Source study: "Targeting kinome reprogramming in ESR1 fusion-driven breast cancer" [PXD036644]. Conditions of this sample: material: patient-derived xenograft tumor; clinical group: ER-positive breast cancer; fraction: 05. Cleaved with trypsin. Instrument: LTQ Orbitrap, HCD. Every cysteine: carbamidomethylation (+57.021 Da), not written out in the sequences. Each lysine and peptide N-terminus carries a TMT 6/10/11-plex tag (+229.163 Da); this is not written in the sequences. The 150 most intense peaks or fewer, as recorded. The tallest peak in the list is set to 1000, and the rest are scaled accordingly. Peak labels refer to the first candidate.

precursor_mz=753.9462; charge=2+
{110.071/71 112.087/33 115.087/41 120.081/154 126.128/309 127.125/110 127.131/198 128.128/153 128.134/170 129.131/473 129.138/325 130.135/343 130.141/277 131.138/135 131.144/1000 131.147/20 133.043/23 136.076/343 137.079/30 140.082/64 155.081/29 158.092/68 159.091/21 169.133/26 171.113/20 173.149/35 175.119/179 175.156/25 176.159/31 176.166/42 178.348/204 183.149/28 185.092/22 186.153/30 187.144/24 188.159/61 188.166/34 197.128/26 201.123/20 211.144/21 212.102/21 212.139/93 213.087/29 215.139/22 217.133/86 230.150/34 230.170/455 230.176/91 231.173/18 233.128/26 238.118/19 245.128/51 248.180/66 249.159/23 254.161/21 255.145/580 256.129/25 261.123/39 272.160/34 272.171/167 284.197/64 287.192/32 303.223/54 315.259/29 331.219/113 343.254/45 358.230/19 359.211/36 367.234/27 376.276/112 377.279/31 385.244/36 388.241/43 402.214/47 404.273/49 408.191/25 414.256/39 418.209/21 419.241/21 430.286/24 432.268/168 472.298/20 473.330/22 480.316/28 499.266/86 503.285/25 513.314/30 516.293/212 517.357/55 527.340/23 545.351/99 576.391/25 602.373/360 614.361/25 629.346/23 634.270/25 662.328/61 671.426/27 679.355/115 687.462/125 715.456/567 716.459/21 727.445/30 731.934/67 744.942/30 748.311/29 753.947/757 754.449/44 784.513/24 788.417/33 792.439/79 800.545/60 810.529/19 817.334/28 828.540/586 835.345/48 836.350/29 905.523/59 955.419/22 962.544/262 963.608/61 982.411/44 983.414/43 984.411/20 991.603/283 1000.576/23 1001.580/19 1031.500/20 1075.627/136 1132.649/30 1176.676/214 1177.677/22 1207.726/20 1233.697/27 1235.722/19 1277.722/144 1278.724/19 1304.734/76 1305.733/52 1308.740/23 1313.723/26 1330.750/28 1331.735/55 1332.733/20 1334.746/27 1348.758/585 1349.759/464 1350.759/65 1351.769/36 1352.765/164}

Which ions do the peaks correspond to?
175.119 = y1 +R; 272.171 = y2 +P; 419.241 = y3 +F; 516.293 = y4 +P; 679.355 = y5 +Y; 792.439 = y6 +L; 905.523 = y7 +L; 962.544 = y8 +G; 1075.627 = y9 +I; 1176.676 = y10 +T; 331.219 = b1 +T; 432.268 = b2 +T; 545.351 = b3 +I; 602.373 = b4 +G; 715.456 = b5 +L; 828.540 = b6 +L; 991.603 = b7 +Y; 1235.722 = b9 +PF; 158.092 = y1-NH3; 254.161 = y2-H2O; 255.145 = y2-NH3; 402.214 = y3-NH3; 499.266 = y4-NH3; 662.328 = y5-NH3; 414.256 = b2-H2O; 527.340 = b3-H2O; 810.529 = b6-H2O; 303.223 = a1; 404.273 = a2; 517.357 = a3; 687.462 = a5; 800.545 = a6; 963.608 = a7; 1207.726 = a9; 744.942 = prec-H2O^2+; 753.947 = prec^2+; 171.113 = internal-IG; 187.144 = internal-TI-CO; 197.128 = internal-TI-H2O; 215.139 = internal-TI; 217.133 = internal-PF-CO; 233.128 = internal-YP-CO; 245.128 = internal-PF; 261.123 = internal-YP; 272.160 = internal-TIG; 284.197 = internal-IGL; 385.244 = internal-TIGL; 408.191 = internal-YPF; 112.087 = immonium R-NH3; 120.081 = immonium F; 136.076 = immonium Y; 230.170 = intact tag; 126.128 = tag reporter; 127.125 = tag reporter; 127.131 = tag reporter; 128.128 = tag reporter; 128.134 = tag reporter; 129.131 = tag reporter; 129.138 = tag reporter; 130.135 = tag reporter; 130.141 = tag reporter; 131.138 = tag reporter; 131.144 = tag reporter; 131.147 = tag reporter; 137.079 = immonium Y isotope; 231.173 = intact tag isotope; 716.459 = b5 isotope; 754.449 = prec^2+ isotope; 1177.677 = y10 isotope

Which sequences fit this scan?
TTIGLLYPFPR, 0.99

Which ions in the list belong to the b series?
b1, b2, b3, b4, b5, b6, b7 and b9.

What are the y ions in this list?
y1, y2, y3, y4, y5, y6, y7, y8, y9 and y10.